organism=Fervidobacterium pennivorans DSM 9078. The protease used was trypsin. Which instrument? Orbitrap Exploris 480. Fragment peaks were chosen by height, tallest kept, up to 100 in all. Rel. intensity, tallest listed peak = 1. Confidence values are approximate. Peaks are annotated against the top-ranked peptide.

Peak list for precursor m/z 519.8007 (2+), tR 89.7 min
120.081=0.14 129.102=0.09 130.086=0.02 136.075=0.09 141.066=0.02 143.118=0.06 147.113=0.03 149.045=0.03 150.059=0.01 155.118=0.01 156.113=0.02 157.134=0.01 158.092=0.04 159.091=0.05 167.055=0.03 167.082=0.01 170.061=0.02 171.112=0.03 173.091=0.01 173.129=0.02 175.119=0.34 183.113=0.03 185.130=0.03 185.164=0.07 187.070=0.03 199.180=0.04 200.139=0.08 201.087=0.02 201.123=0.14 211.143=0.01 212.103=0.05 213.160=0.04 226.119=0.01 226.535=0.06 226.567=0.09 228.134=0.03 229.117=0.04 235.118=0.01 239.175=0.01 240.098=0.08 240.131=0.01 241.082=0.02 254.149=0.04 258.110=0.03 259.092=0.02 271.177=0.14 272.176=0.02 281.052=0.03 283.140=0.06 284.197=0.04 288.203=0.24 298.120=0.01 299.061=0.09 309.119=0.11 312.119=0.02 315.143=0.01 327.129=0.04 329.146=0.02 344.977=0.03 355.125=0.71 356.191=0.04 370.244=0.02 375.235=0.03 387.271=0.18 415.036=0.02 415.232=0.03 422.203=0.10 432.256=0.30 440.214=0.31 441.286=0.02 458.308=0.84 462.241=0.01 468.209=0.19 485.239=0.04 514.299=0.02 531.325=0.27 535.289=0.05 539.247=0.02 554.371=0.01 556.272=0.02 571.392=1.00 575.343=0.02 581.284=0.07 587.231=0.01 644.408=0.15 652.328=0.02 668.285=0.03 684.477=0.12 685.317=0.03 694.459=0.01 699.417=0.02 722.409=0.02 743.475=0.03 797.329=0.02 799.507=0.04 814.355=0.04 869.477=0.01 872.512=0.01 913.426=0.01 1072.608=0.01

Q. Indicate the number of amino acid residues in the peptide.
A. 10 residues.

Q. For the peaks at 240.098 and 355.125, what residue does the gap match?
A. Taking the difference yields 115.027, in agreement with aspartate (D), residue mass 115.027.

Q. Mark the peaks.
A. 175.119 [y1+]; 288.203 [y2+]; 387.271 [y3+]; 458.308 [y4+]; 571.392 [y5+]; 684.477 [y6+]; 799.507 [y7+]; 240.098 [b3+]; 355.125 [b4+]; 468.209 [b5+]; 652.328 [b7+]; 158.092 [y1-NH3+]; 271.177 [y2-NH3+]; 370.244 [y3-NH3+]; 441.286 [y4-NH3+]; 554.371 [y5-NH3+]; 141.066 [a2+]; 212.103 [a3+]; 327.129 [a4+]; 440.214 [a5+]; 143.118 [internal AV-CO]; 157.134 [internal IA-CO]; 171.112 [internal AV]; 185.130 [internal IA]; 185.164 [internal VI-CO]; 187.070 [internal AD]; 201.123 [internal DI-CO]; 213.160 [internal VI]; 229.117 [internal DI]; 284.197 [internal IAV]

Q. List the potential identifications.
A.
* [Gln->pyro-Glu]-QGADIIAVIR: 99%
Probable second peptide in the scan: NLQEAEEVLVGSLR, charge 3, m/z 519.61; its peaks: 228.134 [b2+]; 356.191 [b3+]; 375.235 [y3+]; 432.256 [y4+]; 485.239 [b4+]; 531.325 [y5+]; 556.272 [b5+]; 644.408 [y6+]; 685.317 [b6+]; 743.475 [y7+]; 814.355 [b7+]; 913.426 [b8+]